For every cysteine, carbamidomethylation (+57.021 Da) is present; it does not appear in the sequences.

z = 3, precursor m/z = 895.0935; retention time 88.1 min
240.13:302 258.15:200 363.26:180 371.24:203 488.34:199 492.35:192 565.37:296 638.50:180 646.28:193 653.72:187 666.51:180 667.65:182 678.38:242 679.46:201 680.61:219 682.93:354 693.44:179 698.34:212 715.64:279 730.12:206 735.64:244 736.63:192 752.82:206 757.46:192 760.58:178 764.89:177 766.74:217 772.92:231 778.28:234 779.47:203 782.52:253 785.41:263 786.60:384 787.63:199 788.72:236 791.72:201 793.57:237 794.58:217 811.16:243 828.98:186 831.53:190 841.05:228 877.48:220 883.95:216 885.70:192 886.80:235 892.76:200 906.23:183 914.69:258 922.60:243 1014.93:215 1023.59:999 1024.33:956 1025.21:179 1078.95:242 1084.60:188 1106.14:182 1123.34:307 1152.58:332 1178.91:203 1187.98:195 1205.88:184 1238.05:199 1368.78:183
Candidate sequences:
  GSLLVAGLAVASEM(+15.99)SEETEDLSDSTR - fairly confident
Modified residues: oxidation on M14
Precursor error: +1.7 ppm
Share of listed intensity explained: 23%
Bonds covered: 11 of 25
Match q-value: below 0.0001
From protein: Uncharacterized protein (TGME49_287180, S8F8A7)
Protein positions: 1028-1053
Protein's organism: Toxoplasma gondii
Precursor neutral mass: 2682.259 Da
Residues whose order the peaks leave open: G1-L3, V5-A9, V10-M14, S15-E16, S22-D23, S24-R26
Annotated peaks:
258.15	b3
363.26	y3
371.24	b4
565.37	y5
678.38	y6
766.74	b16++
782.52	b9
793.57	y7
922.60	y8
1023.59	y9
1152.58	y10
1368.78	y12

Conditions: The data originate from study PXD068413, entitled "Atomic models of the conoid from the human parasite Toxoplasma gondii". Sample: Toxoplasma gondii. Enzyme: trypsin. The instrument was Orbitrap Eclipse. Fragment masses are of low resolution, good to about 0.5 m/z.